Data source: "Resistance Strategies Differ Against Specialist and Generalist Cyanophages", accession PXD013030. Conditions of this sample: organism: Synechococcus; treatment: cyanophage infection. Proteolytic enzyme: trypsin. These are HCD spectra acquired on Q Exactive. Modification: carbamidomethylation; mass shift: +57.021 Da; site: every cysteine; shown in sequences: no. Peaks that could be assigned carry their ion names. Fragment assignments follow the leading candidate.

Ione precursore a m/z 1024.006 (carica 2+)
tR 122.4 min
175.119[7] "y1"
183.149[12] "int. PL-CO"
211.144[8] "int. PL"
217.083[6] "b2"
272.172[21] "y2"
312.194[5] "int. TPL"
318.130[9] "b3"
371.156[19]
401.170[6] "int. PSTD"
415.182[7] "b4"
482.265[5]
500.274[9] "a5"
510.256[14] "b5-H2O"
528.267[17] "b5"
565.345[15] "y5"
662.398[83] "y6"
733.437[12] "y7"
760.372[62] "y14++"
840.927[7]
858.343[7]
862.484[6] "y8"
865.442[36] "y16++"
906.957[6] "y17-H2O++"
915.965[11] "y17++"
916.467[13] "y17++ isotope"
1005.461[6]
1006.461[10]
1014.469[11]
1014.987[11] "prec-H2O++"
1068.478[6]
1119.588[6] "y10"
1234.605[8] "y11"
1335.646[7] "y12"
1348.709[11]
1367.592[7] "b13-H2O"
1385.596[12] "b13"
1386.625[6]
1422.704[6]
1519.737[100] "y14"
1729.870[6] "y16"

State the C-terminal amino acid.
Residue: arginine (R).

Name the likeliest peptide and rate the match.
{"TDTPLPSTDEQEAPPPVPR": "99%"}

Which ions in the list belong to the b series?
b2, b3, b4, b5 and b13.

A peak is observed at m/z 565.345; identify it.
That peak, m/z 565.345, is y5: the last 5 residues (PPVPR), charge 1+.

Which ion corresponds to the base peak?
The annotation at m/z 1519.737 is y14, which stands for the last 14 residues (PSTDEQEAPPPVPR), charge 1+.